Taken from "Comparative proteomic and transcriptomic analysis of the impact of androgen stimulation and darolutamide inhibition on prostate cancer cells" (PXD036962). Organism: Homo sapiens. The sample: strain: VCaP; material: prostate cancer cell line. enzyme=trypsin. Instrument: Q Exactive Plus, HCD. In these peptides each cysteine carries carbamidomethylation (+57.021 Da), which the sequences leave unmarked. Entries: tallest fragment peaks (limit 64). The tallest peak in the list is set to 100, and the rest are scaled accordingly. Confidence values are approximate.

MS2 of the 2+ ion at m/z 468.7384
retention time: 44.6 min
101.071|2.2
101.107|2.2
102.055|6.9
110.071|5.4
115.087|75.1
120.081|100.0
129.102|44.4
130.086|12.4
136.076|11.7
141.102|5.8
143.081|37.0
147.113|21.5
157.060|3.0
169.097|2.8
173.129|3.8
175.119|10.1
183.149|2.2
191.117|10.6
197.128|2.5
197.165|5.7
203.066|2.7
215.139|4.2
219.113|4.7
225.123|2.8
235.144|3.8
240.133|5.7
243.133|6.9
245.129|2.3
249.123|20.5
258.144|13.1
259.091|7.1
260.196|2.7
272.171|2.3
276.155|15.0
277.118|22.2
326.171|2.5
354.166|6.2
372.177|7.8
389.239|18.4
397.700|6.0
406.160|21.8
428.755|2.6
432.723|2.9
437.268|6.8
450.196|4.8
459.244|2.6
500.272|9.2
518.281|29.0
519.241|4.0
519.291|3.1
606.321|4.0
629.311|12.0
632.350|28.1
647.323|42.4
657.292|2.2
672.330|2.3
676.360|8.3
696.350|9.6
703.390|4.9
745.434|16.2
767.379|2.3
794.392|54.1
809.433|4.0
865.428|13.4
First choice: AAFEELEK (confidence 0.99)
Chemical formula: C42H65N9O15 | Explained intensity: 78% | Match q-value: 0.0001 | Precursor neutral mass: 935.462 Da | Residues whose order the peaks leave open: none
Peaks accounted for: imm. F at 120.081, a2+ at 115.087, y6+ at 794.392, y1-H2O+ at 129.102, y5+ at 647.323, b2+ at 143.081, y4+ at 518.281, int(FE) at 277.118, int(FEE) at 406.160, y1+ at 147.113, int(FE-CO) at 249.123, y3+ at 389.239, y2+ at 276.155, y7+ at 865.428, y2-H2O+ at 258.144, y1-NH3+ at 130.086, y5-H2O+ at 629.311, int(AF-CO) at 191.117, y4-H2O+ at 500.272, int(EEL) at 372.177, int(EE) at 259.091, imm. E at 102.055, int(EL) at 243.133, int(EEL-H2O) at 354.166, y6++ at 397.700, int(AF) at 219.113, int(EL-CO) at 215.139, int(FEEL) at 519.241, int(EL-H2O) at 225.123, imm. K at 101.107